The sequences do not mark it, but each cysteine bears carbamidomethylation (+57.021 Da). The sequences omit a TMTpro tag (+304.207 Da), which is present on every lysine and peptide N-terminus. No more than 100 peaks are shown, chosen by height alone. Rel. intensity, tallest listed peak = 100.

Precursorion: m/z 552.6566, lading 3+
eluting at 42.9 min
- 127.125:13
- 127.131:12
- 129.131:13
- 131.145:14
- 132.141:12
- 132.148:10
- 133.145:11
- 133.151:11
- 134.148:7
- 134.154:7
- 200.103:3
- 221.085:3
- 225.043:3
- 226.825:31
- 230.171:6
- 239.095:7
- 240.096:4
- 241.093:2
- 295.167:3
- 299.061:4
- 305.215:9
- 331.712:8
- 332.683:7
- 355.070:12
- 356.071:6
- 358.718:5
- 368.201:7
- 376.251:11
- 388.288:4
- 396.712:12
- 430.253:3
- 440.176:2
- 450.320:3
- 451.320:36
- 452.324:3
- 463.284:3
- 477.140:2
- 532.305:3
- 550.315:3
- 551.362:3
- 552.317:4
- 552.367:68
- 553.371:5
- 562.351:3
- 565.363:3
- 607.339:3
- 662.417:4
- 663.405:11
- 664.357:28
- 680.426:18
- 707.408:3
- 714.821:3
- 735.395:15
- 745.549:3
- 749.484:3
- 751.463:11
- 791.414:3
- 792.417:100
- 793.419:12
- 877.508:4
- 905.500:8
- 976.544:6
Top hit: ASSGGAGLAQTK
Match confidence: 99%
Other contenders: none
Modified residues: only the fixed ones; Chemical formula: C58[13C]14H124N16[15N]4O23; Theoretical neutral mass: 1654.9499 Da; Precursor mass error: -1.2 ppm; Intensity explained: 64%; From protein: Subtilisin like serine protease (Bd2545, Q6MK66); Residues: 38-49; Measured neutral mass: 1654.948 Da; Order not shown by the fragments: Q10-T11
Peak assignments: reporter (127.125), reporter (127.131), reporter (129.131), reporter (131.145), reporter (132.141), reporter (132.148), reporter (133.145), reporter (133.151), reporter (134.148), reporter (134.154), int(AQ) (200.103), whole tag (305.215), y3-H2O²⁺ (331.712), b1 (376.251), y1 (451.320), y1 M+1 (452.324), b2 (463.284), b3-H2O (532.305), b3 (550.315), b4 (607.339), y3-H2O (662.417), y3-NH3 (663.405), b5 (664.357), y3 (680.426), b6 (735.395), y4 (751.463), b7 (792.417), b7 M+1 (793.419), a8 (877.508), b8 (905.500), b9 (976.544)

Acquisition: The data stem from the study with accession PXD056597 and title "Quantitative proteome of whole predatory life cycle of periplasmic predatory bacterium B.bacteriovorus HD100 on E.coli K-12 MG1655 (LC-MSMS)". Sample: Bdellovibrio bacteriovorus HD100. Sample details: strain: HD100 and K-12 MG1655; material: cell pellet; genotype: wild type; medium: Ca/HEPES buffer. The digesting enzyme was trypsin. Measurements were performed with Orbitrap Fusion Lumos as the instrument.